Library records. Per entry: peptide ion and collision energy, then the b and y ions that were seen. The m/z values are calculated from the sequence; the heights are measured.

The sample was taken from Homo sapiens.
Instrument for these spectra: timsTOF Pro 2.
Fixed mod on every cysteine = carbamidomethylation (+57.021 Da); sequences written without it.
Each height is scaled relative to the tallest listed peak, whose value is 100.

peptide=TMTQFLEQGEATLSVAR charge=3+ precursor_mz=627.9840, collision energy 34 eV
233.095/84% [b2] 432.257/69% [y4]
462.202/74% [b4] 545.341/100% [y5]
609.270/60% [b5] 646.388/72% [y6]
717.425/87% [y7] 722.354/39% [b6]
846.468/61% [y8] 903.489/44% [y9]
979.455/22% [b8] 1031.548/29% [y10]
1036.477/59% [b9] 1236.557/7% [b11]

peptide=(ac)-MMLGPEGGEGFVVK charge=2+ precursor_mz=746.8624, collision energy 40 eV
305.099/26% [b2] 345.250/37% [y3]
418.183/60% [b3] 475.204/30% [b4]
492.318/24% [y4] 549.340/34% [y5]
678.382/18% [y6] 701.300/32% [b6]
735.404/27% [y7] 792.425/50% [y8]
815.343/28% [b8] 921.468/39% [y9]
1018.520/92% [y10] 1075.542/100% [y11]
1148.475/23% [b11] 1188.626/40% [y12]
1319.666/4% [y13]

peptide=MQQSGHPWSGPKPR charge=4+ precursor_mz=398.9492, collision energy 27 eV
272.172/50% [y2] 400.267/40% [y3]
462.756/66% [y8^2] 497.319/24% [y4]
520.224/21% [b9^2] 554.341/47% [y5]
603.312/53% [y11^2] 641.373/100% [y6]
827.452/63% [y7] 924.505/91% [y8]

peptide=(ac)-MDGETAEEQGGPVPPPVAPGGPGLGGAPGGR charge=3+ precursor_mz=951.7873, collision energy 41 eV
346.107/42% [b3] 419.730/97% [y10^2]
475.149/49% [b4] 514.273/48% [y6]
525.278/88% [y13^2] 571.295/62% [y7]
576.197/55% [b5] 647.234/45% [b6]
658.857/82% [y16^2] 684.379/73% [y8]
707.383/76% [y17^2] 755.910/100% [y18^2]
776.277/64% [b7] 838.453/41% [y10]
905.319/45% [b8] 952.496/60% [y12]
975.021/74% [y23^2] 1033.378/7% [b9]
1049.549/80% [y13] 1120.586/38% [y14]
1147.421/44% [b11] 1244.474/63% [b12]
1413.760/36% [y17] 1510.812/55% [y18]

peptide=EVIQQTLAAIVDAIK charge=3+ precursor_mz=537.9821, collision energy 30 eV
229.118/100% [b2] 331.234/64% [y3]
446.261/44% [y4] 545.329/48% [y5]
598.320/38% [b5] 699.367/39% [b6]
729.451/51% [y7] 800.488/61% [y8]
913.572/59% [y9] 954.525/33% [b9]
1482.889/5% [y14]